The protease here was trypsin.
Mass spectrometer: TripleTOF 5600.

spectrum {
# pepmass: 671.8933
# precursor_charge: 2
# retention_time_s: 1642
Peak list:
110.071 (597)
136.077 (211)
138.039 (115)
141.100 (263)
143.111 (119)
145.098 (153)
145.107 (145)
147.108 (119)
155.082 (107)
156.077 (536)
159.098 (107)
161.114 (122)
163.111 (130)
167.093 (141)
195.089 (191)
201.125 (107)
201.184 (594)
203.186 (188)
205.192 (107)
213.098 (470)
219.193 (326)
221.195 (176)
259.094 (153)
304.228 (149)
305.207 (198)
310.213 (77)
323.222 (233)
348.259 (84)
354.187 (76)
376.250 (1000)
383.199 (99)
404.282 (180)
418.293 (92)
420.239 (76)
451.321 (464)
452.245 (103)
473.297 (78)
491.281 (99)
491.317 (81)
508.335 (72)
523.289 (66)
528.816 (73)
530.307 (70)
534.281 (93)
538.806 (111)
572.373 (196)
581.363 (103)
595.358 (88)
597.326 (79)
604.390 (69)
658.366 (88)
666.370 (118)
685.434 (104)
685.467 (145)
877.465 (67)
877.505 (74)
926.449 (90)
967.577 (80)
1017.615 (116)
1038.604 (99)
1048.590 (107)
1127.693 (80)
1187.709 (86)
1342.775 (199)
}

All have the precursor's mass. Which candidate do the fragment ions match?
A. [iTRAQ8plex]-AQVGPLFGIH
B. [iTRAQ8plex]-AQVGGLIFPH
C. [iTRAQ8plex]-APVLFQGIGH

C
Count of matched b and y ions: 5 for A, 4 for B and 9 for C.

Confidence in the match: 99%
Marked peaks:
- 376.250: b1
- 110.071: imm H
- 156.077: y1
- 213.098: y2
- 1342.775: parent
- 572.373: b3
- 195.089: y2-H2O
- 685.467: b4
- 1017.615: b7
- 383.199: y4
- 1187.709: b9
- 348.259: a1
- 473.297: b2
- 310.213: int(PVL)